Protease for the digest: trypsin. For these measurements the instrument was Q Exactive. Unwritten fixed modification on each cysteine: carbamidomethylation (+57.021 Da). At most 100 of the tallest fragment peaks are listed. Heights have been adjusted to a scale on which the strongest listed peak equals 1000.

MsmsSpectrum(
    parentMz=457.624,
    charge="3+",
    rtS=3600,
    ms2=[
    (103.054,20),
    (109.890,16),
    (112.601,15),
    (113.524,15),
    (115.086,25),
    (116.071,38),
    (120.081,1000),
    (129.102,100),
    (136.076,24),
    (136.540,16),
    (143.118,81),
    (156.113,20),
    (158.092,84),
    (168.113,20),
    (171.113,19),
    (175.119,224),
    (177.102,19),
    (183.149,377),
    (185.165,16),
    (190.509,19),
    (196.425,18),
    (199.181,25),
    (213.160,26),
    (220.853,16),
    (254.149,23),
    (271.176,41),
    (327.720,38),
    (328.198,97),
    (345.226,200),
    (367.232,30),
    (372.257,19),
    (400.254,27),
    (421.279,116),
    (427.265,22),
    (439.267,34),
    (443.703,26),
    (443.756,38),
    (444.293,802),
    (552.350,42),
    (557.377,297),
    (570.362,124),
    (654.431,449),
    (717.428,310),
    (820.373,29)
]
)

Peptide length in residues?
It has 13 residues.

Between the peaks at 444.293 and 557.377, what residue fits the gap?
The gap comes to 113.084. The residue that fits is leucine or isoleucine (L/I), residue mass 113.084.

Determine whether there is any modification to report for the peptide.
None to report.

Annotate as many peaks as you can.
y1 at 175.119, y3 at 345.226, y4 at 444.293, y5 at 557.377, y6 at 654.431, y6(2+) at 327.720, b4 at 400.254, b6 at 570.362, b7 at 717.428, y1-NH3 at 158.092, y2-NH3 at 271.176, y3-NH3 at 328.198, y4-NH3 at 427.265, b2-H2O at 168.113, b6-H2O at 552.350, int IG-CO at 143.118, int IG at 171.113, int IV-CO at 185.165, int IV at 213.160, int PIVG at 367.232, imm F at 120.081

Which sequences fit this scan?
KGTLIGFPIVGIR
Reliability: very strong

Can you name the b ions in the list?
b4, b6 and b7.

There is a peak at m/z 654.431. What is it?
That's y6 at m/z 654.431, in other words the last 6 residues (PIVGIR), charge 1+.